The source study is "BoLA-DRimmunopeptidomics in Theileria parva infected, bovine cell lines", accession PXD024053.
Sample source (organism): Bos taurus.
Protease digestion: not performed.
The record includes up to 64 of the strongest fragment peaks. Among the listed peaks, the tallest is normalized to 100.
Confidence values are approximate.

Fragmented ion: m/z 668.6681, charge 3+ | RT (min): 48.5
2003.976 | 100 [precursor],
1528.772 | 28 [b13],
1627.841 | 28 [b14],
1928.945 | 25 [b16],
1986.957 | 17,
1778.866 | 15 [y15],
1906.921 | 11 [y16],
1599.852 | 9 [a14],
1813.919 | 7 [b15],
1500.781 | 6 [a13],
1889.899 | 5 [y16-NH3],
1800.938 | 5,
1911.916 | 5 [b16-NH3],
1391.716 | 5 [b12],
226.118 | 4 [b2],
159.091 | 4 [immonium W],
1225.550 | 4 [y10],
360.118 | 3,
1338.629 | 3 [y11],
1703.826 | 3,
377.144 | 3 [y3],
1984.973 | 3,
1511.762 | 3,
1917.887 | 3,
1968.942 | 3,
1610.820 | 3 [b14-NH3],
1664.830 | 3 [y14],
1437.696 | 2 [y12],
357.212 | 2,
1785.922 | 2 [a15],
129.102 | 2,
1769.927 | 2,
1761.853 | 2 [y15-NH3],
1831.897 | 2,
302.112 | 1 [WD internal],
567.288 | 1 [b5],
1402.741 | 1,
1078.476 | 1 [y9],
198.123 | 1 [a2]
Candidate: PQNNLVIFHRGDHVWDG
Est. probability: 0.99
Modifications: none; Formula: C90H130N28O25; Precursor mass error: +3.1 ppm; Protein match: Peptidyl-glycine alpha-amidating monooxygenase (PAM, P10731); Measured neutral mass: 2002.982 Da; Stretches of unproven order: N4-L5, H9-D12